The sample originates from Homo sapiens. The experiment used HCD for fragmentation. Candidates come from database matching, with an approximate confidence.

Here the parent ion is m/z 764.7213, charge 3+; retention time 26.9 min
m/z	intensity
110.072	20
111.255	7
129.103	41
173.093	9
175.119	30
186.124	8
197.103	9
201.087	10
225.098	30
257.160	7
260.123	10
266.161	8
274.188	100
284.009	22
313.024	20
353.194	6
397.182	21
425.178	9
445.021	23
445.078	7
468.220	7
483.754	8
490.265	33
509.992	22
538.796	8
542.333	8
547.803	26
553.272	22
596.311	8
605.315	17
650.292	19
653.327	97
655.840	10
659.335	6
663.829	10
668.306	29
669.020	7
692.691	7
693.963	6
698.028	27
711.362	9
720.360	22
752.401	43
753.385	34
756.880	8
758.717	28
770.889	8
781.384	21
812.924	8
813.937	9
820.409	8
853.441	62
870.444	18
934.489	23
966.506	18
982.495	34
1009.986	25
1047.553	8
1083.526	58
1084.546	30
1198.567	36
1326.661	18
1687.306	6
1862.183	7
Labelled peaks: 110.072 [imm(H)], 173.093 [a(2)], 175.119 [y(1)], 186.124 [int. GK], 197.103 [int. SH-CO], 201.087 [b(2)], 225.098 [int. SH], 257.160 [y(2)-NH3], 260.123 [a(3)], 266.161 [int. HK], 274.188 [y(2)], 353.194 [int. SHK], 397.182 [a(4)], 425.178 [b(4)], 468.220 [int. SHKD], 483.754 [b(9)++], 490.265 [y(4)], 538.796 [b(10)-H2O++], 547.803 [b(10)++], 553.272 [b(5)], 596.311 [b(11)-H2O++], 605.315 [b(11)++], 650.292 [b(6)-H2O], 653.327 [y(5)], 655.840 [b(12)++], 663.829 [y(11)++], 668.306 [b(6)], 669.020 [y(17)+++], 698.028 [y(18)+++], 711.362 [b(13)-H2O++], 720.360 [b(13)++], 752.401 [y(6)], 753.385 [a(7)], 758.717 [p-H2O+++], 770.889 [b(14)++], 781.384 [b(7)], 812.924 [y(14)++], 820.409 [b(15)++], 853.441 [y(7)], 870.444 [y(15)++], 934.489 [y(16)++], 966.506 [b(9)], 982.495 [y(8)], 1009.986 [b(18)++], 1083.526 [y(9)], 1198.567 [y(10)], 1326.661 [y(11)]
Potential peptides: {"AESHKDLGKKDTETVYSEVR": 0.99}
Mods: none | Monoisotopic mass: 2291.1394 Da | Error: +1.2 ppm | Intensity explained: 82% | Bond coverage: 16 of 19 | Neutral mass: 2291.142 Da